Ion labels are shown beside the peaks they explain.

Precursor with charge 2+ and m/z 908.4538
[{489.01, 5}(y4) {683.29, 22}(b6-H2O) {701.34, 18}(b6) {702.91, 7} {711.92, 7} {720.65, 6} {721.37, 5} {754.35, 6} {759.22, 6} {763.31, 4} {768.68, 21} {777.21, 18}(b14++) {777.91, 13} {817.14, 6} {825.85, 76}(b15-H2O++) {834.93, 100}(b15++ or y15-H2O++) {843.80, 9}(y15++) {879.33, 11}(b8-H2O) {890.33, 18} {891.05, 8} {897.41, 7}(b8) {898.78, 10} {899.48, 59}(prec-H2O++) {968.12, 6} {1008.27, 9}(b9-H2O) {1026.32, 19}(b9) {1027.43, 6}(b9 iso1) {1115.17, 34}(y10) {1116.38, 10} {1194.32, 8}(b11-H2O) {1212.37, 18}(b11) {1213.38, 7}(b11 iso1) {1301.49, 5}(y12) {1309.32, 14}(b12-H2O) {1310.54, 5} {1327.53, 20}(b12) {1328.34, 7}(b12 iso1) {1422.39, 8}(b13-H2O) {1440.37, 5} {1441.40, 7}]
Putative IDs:
1. EKEKGEPVESVDLLDE (confidence 0.99)
Error: +8.0 ppm
Intensity explained: 76%
Bond coverage: 8 of 15
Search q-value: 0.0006
Protein's organism: Trichococcus patagoniensis
Measured neutral mass: 1814.893 Da

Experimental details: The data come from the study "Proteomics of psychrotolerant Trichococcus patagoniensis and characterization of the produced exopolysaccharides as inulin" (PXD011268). Taxonomy: Trichococcus patagoniensis. Conditions of this sample: strain: DSM 18806T; material: cells; treatment: growth at 0 °C; extract: French press lysate, in-gel tryptic digest; fraction: gel slice c. Proteins were proteolysed with trypsin. For these measurements the instrument was LTQ Orbitrap and fragmentation was done by CID. Fragment masses are of low resolution, good to about 0.5 m/z.